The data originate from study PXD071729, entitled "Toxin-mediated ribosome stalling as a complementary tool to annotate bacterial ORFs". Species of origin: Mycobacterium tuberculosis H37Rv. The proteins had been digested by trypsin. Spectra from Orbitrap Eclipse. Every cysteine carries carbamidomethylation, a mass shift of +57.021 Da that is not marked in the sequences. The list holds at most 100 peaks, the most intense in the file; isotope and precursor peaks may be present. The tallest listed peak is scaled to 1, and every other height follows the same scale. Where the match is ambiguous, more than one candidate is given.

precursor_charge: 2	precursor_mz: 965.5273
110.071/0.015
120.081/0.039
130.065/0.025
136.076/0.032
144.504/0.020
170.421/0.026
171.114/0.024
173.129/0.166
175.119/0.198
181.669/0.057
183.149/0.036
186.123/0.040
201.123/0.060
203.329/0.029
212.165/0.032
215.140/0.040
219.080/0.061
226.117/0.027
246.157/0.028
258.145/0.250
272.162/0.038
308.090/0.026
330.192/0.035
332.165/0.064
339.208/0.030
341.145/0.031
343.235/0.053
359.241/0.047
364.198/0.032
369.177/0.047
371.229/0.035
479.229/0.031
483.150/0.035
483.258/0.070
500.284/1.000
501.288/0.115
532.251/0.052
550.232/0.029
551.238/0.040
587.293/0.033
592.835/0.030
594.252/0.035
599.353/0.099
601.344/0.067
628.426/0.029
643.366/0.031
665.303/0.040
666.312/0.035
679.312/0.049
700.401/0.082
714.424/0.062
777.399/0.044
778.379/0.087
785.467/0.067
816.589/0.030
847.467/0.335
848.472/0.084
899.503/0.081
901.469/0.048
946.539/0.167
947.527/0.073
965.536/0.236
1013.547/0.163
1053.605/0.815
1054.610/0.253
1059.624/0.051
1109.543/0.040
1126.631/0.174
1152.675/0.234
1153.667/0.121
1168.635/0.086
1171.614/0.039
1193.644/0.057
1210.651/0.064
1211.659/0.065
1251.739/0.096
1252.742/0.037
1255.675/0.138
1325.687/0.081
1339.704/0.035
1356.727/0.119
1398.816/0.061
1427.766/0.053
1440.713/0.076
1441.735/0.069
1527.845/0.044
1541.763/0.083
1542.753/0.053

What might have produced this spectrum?
AM[+15.9949]IAEFVVPIVTPASAAAR (0.99)

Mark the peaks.
F immonium (120.08), y1 (175.12), b2 (219.08), y2 (246.16), b3 (332.17), b5 (532.25), b6 (679.31), b7 (778.38), y11 (1053.61), y11 iso1 (1054.61), y12 (1152.68), b11-H2O (1168.64), y13 (1251.74), y13 iso1 (1252.74), y14 (1398.82), y15 (1527.85)

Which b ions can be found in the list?
b2, b3, b5, b6 and b7.

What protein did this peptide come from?
Uncharacterized HTH-type transcriptional regulator Rv1255c (Rv1255c, P9WMD5), residues 176 to 194.